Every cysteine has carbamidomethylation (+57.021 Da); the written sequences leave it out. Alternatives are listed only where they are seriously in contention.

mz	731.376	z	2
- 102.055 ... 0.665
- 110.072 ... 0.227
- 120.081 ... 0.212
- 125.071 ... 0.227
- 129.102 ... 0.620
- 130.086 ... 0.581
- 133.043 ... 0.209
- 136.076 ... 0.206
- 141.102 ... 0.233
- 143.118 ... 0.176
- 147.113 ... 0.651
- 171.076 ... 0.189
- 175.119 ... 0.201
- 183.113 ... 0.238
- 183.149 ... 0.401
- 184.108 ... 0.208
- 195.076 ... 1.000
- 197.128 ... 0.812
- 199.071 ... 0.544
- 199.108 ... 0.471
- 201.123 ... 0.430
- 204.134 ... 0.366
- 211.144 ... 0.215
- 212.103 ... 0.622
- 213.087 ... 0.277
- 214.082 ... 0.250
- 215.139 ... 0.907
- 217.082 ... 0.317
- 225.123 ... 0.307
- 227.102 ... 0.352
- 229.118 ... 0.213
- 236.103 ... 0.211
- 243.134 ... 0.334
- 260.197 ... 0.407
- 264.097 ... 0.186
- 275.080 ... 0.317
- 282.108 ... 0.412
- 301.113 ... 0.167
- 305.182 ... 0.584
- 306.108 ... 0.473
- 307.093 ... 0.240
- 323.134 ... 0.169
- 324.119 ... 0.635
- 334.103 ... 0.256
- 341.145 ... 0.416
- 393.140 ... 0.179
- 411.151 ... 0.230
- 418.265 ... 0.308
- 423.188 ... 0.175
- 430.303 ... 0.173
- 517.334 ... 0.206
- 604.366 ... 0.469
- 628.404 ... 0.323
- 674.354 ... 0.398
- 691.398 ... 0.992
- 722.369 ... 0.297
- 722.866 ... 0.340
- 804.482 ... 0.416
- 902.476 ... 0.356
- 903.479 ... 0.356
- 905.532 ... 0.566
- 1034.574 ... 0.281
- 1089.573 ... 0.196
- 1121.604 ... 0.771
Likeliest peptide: NPESETLSSSGLLK
Confidence in the match: near certain, 99%
Bond coverage: 12 of 13
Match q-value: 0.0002
Protein's organism: Brugia malayi
Order not shown by the fragments: G11-L12
Fragment assignments: imm(E) 102.055; y1-H2O 129.102; y1-NH3 130.086; y1 147.113; int(LS-H2O) 183.113; a2 184.108; b2-NH3 195.076; int(TL-H2O) 197.128; int(ES-H2O) 199.071; int(PE-CO) 199.108; int(LS) 201.123; b2 212.103; int(TL) 215.139; int(ES) 217.082; int(PE) 227.102; y2 260.197; b3-H2O 323.134; b3-NH3 324.119; b3 341.145; b4-NH3 411.151; y4 430.303; y5 517.334; y6 604.366; y13++ 674.354; y7 691.398; p-H2O++ 722.369; p-NH3++ 722.866; y8 804.482; y9 905.532; y10 1034.574; y11 1121.604

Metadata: The sample derives from Brugia malayi. Experimental condition: material: microfilariae; time: microfilariae; treatment: PNGase F deglycosylation in 18O water; extract: total tryptic peptides (no enrichment). Digestion protease: trypsin. Data were collected with HCD fragmentation on Q Exactive.